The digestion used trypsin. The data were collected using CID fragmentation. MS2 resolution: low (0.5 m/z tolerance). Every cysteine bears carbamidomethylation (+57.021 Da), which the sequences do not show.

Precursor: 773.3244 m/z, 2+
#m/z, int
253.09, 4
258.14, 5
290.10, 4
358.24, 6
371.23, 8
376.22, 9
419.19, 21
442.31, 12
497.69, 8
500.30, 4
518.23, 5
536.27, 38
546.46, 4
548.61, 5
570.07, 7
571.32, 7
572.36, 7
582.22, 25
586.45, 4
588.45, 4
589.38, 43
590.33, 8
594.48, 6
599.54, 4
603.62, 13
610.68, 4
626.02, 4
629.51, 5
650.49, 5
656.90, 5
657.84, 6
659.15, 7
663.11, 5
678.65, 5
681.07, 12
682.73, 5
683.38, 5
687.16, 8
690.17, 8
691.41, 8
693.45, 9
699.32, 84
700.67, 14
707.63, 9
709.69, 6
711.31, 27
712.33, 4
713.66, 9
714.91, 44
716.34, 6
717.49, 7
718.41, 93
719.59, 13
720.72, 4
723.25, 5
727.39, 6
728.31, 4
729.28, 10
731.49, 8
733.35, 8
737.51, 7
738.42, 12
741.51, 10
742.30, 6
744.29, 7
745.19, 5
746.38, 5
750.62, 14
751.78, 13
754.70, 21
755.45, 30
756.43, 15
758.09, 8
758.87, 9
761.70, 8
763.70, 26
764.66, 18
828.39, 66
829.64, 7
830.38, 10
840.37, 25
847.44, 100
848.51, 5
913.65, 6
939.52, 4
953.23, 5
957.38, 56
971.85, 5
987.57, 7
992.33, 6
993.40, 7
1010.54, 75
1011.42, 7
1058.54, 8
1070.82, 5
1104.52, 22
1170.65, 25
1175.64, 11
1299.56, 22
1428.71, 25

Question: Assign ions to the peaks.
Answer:
376.22	y3 +EEV
536.27	y4 +C
699.32	y5 +Y
828.39	y6 +E
957.38	y7 +E
1104.52	y8 +F
1175.64	y9 +A
371.23	b3 +LQE
442.31	b4 +A
589.38	b5 +F
718.41	b6 +E
847.44	b7 +E
1010.54	b8 +Y
1170.65	b9 +C
1299.56	b10 +E
1428.71	b11 +E
358.24	y3-H2O
518.23	y4-H2O
572.36	b5-NH3
830.38	b7-NH3
993.40	b8-NH3
590.33	b5 M+1
719.59	b6 M+1
848.51	b7 M+1
1011.42	b8 M+1

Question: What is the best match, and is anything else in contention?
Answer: LQEAFEEYCEEV [0.99]